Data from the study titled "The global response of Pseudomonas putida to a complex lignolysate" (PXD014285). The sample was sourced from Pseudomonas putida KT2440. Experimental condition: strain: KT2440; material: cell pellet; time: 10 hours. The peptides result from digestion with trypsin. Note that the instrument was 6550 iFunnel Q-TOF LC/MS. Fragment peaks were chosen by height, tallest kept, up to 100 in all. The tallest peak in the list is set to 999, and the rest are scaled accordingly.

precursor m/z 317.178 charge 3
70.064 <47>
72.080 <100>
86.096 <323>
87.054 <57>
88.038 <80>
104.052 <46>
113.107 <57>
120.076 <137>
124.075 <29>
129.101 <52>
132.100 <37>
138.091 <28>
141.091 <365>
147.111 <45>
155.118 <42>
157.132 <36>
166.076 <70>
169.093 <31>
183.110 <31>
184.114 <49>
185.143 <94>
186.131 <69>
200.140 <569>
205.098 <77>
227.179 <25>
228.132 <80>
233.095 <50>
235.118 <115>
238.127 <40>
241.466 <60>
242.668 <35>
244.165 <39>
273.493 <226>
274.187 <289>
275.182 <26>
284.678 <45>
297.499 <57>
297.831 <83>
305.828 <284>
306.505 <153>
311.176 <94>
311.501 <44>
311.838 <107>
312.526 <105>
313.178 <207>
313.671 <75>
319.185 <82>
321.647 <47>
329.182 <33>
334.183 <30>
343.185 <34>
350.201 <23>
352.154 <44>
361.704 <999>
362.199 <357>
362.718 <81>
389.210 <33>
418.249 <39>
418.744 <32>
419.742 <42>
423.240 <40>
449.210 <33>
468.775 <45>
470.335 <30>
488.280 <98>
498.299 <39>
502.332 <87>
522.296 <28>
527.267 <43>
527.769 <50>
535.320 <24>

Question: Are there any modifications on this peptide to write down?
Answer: Modifications to report: none.

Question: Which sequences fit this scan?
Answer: NLPHVDVR
Match confidence: confident, 98%
Other possibilities: none

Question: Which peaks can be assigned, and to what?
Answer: 70.064 [imm. P] | 72.080 [imm. V] | 86.096 [imm. L/I] | 87.054 [a1+] | 88.038 [imm. D] | 200.140 [a2+] | 228.132 [b2+] | 235.118 [internal-PH] | 274.187 [y2+] | 311.176 [precursor-H2O+++] | 311.501 [precursor-NH3+++] | 313.178 [y5++] | 361.704 [y6++] | 389.210 [y3+] | 418.249 [y7++] | 488.280 [y4+]

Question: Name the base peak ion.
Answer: m/z 361.704 is identified as y6++, representing the last 6 residues (PHVDVR), charge 2+.

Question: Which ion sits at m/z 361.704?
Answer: The peak at m/z 361.704 is y6++: the last 6 residues (PHVDVR), charge 2+.